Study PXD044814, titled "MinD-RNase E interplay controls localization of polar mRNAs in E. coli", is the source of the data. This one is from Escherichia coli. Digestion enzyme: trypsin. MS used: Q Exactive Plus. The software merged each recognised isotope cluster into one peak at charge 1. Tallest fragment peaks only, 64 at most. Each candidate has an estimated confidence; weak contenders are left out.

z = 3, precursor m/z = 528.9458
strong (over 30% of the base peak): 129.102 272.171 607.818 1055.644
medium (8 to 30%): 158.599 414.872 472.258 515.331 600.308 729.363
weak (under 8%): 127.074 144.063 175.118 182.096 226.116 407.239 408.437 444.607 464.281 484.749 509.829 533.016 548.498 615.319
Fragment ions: 175.118 (y1) | 272.171 (y2) | 472.258 (y4) | 600.308 (y5) | 607.818 (y10^2+) | 615.319 (b6) | 729.363 (b7) | 226.116 (b5-NH3^2+) | 484.749 (b9-NH3^2+)
Possible peptides:
  AGNKPFNKQQAEPR (prob. 0.99)
Modifications: none
Share of listed intensity explained: 37%
Protein's organism: Escherichia coli
Measured neutral mass: 1583.816 Da
Order taken from the database: A1-K4, P5-F6, K8-Q9, A11-E12